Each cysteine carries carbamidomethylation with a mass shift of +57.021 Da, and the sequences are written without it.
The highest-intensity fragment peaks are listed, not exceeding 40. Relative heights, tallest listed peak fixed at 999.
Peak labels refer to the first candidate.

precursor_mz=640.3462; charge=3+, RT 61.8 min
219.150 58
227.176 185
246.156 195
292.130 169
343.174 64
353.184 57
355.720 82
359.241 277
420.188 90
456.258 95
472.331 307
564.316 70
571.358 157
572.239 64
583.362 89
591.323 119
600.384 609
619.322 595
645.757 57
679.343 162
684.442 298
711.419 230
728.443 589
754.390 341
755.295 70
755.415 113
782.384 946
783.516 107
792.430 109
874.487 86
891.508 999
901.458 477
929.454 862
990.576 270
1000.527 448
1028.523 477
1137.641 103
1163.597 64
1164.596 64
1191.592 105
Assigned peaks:
ion	m/z
y2 +AR	246.16
y3 +L	359.24
y4 +I	472.33
y5 +Q	600.38
y6 +Q	728.44
y7 +Y	891.51
y8 +V	990.58
y9 +F	1137.64
b3 +RGE	343.17
b4 +I	456.26
b5 +Y	619.32
b6 +Y	782.38
b7 +F	929.45
b8 +V	1028.52
b9 +Y	1191.59
y5-17	583.36
y6-17	711.42
y7-17	874.49
a5	591.32
a6	754.39
a7	901.46
a8	1000.53
a9	1163.60
internal IL	227.18
internal YQ	292.13
internal YQQ	420.19
a9 13C	1164.60
Suggested sequence: RGEIYYFVYQQILAR
Probability: 75%
Observed mass: 1918.017 Da

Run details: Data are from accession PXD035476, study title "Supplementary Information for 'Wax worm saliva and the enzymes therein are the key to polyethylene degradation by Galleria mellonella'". Sample origin: Galleria mellonella. The study asks whether wax worm (Galleria mellonella larva) saliva and its enzymes oxidize and depolymerize polyethylene. Saliva proteins were profiled by shotgun proteomics, and fractions from size exclusion and ion exchange chromatography were analysed to narrow down candidate oxidases. Conditions of this sample: material: saliva; time: larva; medium: beeswax. The digesting enzyme was trypsin. Spectra were acquired on Q Exactive HF.